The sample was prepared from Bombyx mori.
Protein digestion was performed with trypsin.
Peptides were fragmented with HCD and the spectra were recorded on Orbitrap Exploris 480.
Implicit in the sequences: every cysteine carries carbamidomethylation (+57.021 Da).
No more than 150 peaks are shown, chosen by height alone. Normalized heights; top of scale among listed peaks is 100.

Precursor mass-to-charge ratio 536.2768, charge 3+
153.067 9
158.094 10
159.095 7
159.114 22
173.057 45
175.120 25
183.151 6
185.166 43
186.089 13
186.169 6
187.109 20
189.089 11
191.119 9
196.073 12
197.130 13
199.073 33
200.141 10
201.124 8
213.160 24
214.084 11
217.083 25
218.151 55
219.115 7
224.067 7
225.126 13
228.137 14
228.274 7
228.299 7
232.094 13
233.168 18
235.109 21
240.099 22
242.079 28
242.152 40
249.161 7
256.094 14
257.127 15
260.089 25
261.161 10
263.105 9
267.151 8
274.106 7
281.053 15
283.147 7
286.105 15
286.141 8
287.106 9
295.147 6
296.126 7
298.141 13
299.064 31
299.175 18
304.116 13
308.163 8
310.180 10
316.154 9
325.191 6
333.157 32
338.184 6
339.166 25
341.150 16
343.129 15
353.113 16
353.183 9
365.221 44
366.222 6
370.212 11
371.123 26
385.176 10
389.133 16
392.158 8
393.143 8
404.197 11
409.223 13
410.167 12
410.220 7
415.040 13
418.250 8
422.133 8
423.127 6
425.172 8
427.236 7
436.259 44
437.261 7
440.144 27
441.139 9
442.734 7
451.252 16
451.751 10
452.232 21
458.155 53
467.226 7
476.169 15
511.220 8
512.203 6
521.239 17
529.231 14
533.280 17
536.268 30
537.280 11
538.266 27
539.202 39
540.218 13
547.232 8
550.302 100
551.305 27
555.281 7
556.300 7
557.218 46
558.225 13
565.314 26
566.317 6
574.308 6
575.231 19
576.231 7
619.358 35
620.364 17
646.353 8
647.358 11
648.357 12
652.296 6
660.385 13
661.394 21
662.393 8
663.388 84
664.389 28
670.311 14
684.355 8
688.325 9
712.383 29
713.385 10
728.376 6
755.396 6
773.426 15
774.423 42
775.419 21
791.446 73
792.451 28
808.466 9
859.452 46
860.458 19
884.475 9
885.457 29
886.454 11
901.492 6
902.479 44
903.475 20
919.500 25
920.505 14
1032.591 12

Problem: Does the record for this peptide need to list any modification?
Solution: Negative.

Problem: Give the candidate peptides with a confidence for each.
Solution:
* DGSESVLQQLNAFAK 0.99

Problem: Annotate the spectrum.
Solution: 158.094 (int. NA-CO), 159.114 (int. SV-CO), 173.057 (b2), 185.166 (int. VL-CO), 186.089 (int. NA), 186.169 (int. VL-CO 13C), 187.109 (int. SV), 189.089 (int. SE-CO), 191.119 (int. AF-CO), 199.073 (int. SE-H2O), 200.141 (y2-H2O), 201.124 (y2-NH3), 213.160 (int. VL), 217.083 (int. SE), 218.151 (y2), 219.115 (int. AF), 228.137 (int. LN), 232.094 (a3), 242.079 (b3-H2O), 242.152 (int. LQ), 256.094 (int. GSE-H2O), 257.127 (int. QQ), 260.089 (b3), 274.106 (int. GSE), 286.105 (int. SES-H2O), 298.141 (int. ESV-H2O), 299.175 (int. LNA), 304.116 (int. SES), 316.154 (int. ESV), 333.157 (int. NAF), 365.221 (y3), 366.222 (y3 13C), 370.212 (int. LQQ), 371.123 (b4-H2O), 389.133 (b4), 404.197 (int. NAFA), 418.250 (y4-H2O), 427.236 (int. QLNA), 436.259 (y4), 437.261 (y4 13C), 458.155 (b5-H2O), 476.169 (b5), 533.280 (y5-NH3), 550.302 (y5), 551.305 (y5 13C), 575.231 (b6), 576.231 (b6 13C), 663.388 (y6), 664.389 (y6 13C), 670.311 (b7-H2O), 688.325 (b7), 774.423 (y7-NH3), 775.419 (y7-NH3 13C), 791.446 (y7), 792.451 (y7 13C), 902.479 (y8-NH3), 903.475 (y8-NH3 13C), 919.500 (y8), 920.505 (y8 13C), 1032.591 (y9)

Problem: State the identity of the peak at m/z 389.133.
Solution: m/z 389.133 = b4; the first 4 residues (DGSE), charge 1+.